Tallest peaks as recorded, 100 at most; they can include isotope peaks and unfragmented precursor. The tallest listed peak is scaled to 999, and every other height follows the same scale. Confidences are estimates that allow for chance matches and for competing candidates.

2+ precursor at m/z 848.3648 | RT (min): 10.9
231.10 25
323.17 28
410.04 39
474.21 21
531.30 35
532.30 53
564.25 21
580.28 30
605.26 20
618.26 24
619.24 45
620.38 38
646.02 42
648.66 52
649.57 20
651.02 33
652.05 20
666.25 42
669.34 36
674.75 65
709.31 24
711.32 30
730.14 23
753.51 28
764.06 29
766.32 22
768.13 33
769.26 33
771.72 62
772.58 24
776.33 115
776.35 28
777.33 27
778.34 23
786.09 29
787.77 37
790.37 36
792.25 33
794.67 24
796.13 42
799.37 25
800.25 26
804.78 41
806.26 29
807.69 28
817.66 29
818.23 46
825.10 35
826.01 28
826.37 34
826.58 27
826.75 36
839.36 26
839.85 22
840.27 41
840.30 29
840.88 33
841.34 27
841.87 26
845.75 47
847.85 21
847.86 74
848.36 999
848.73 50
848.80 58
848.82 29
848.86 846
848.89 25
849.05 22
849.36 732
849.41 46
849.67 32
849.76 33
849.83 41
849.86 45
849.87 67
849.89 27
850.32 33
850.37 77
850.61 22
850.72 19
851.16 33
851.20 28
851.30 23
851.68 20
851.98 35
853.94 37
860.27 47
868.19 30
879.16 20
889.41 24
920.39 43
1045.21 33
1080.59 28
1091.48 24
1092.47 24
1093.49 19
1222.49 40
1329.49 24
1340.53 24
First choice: KTEDMSDLPC[+57.0215]ESQR 90%
Modifications: carbamidomethylation on C10; Mass error: -5.3 ppm; Share of listed intensity explained: 7%; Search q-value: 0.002; Observed mass: 1694.715 Da; Stretches of unproven order: K1-D4, S6-D7, P9-R14
Fragment matches: 776.33 [y6]; 920.39 [b8]; 1222.49 [y10]; 777.33 [y6 iso1]; 839.36 [precursor-18^2+]; 1091.48 [y9]; 889.41 [y7]; 778.34 [y6 iso2]; 839.85 [precursor-17^2+]; 474.21 [b4]; 605.26 [b5]

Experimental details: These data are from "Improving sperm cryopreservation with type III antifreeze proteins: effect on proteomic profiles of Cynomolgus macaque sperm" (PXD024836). Conditions of this sample: organism: Macaca fascicularis; material: sperm. Peptides were generated by digestion with trypsin. Spectra from timsTOF Pro.